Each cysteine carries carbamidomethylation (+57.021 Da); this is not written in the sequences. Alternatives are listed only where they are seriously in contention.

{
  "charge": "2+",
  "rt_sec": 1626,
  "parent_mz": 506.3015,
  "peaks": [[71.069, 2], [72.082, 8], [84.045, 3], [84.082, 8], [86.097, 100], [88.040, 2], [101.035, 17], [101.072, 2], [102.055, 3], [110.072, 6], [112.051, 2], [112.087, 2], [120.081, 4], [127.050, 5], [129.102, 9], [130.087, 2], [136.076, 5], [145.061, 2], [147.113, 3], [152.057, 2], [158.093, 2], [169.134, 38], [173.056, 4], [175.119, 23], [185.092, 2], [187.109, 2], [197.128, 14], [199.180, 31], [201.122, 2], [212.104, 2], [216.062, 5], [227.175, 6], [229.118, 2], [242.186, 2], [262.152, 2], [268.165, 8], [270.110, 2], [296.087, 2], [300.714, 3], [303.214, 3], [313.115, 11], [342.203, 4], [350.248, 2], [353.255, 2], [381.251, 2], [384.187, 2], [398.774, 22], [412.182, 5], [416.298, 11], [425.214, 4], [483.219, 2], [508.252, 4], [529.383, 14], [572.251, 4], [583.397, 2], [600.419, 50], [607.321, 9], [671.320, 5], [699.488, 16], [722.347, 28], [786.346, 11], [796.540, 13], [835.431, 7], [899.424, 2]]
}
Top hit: (+43.01)-GDPVAILKR
P(correct): 99%
Mods: carbamylation on the N-terminus; Monoisotopic mass: 1010.5873 Da; Precursor error: +1.2 ppm
Peak assignments: 175.119 is y1; 303.214 is y2; 416.298 is y3; 529.383 is y4; 600.419 is y5; 300.714 is y5²⁺; 699.488 is y6; 350.248 is y6²⁺; 796.540 is y7; 398.774 is y7²⁺; 101.035 is b1; 216.062 is b2; 313.115 is b3; 412.182 is b4; 483.219 is b5; 158.093 is y1-NH3; 583.397 is y5-NH3; 384.187 is a4; 169.134 is int PV-CO; 197.128 is int PV; 199.180 is int IL-CO; 227.175 is int IL; 242.186 is int LK; 268.165 is int PVA; 381.251 is int PVAI; 72.082 is immonium V; 84.082 is immonium K-NH3; 86.097 is immonium L/I; 88.040 is immonium D; 112.087 is immonium R-NH3

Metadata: The sample comes from Homo sapiens. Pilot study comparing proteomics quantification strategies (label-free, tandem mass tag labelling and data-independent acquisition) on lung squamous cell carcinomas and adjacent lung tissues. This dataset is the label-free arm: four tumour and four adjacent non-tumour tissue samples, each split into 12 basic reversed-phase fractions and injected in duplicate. The sample: material: lung tissue; clinical group: lung squamous cell carcinoma tumor; method: label-free LC-MS/MS, Q Exactive, basic reversed-phase fractionation; fraction: bRPLC fraction 04. Digestion was done with trypsin. Fragmentation was done with HCD.